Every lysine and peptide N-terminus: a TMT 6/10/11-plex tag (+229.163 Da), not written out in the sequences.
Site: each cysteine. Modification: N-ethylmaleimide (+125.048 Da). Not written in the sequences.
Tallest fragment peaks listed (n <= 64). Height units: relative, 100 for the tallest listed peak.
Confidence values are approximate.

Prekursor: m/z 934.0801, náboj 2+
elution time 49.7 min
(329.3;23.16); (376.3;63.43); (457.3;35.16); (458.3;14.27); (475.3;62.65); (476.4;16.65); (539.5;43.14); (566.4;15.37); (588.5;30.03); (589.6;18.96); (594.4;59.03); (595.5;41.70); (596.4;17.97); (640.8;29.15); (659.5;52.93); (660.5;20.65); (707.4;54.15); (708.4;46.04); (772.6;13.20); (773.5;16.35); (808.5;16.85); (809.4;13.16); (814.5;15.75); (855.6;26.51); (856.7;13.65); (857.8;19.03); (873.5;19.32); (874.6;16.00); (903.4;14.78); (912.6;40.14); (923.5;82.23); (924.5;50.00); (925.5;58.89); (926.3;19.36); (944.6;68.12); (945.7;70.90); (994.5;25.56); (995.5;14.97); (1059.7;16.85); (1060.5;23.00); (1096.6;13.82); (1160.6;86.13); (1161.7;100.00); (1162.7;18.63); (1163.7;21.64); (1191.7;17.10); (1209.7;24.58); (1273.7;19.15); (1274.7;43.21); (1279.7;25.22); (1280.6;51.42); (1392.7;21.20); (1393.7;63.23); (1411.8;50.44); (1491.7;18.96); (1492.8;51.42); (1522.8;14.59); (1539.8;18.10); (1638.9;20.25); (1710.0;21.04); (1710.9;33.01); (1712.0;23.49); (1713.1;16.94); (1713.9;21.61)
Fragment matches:
376.3 → y1 +K
475.3 → y2 +V
588.5 → y3 +I
659.5 → y4 +A
772.6 → y5 +L
873.5 → y6 +T
944.6 → y7 +A
1059.7 → y8 +D
1160.6 → y9 +T
1273.7 → y10 +I
329.3 → b1 +V
457.3 → b2 +Q
594.4 → b3 +H
707.4 → b4 +I
808.5 → b5 +T
923.5 → b6 +D
994.5 → b7 +A
1279.7 → b10 +TLA
1392.7 → b11 +I
1491.7 → b12 +V
855.6 → y6-H2O
1191.7 → b9-NH3
566.4 → a3
925.5 → precursor-H2O++
458.3 → b2 13C
476.4 → y2 13C
660.5 → y4 13C
856.7 → y6-H2O 13C
924.5 → b6 13C
995.5 → b7 13C
Likeliest peptide: VQHITDATLAIVK (prob. 0.99)
Modifications: only the fixed ones
Elemental formula: C79[13C]8H149N19[15N]2O23
Calculated monoisotopic mass: 1866.1344 Da
Precursor error: +6.0 ppm
Backbone bonds with an ion: 12 of 12
Protein: Acylglycerol kinase, mitochondrial (Agk, Q9ESW4)
Location: 172-184
Species: Mus musculus
Order taken from the database: none

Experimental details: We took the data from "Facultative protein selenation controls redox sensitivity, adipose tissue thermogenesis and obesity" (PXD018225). Organism of origin: Mus musculus. The proteins were cleaved with trypsin. The peptide ions were fragmented by CID; the mass spectrometer was LTQ Orbitrap Velos. MS2 resolution: low (0.5 m/z tolerance).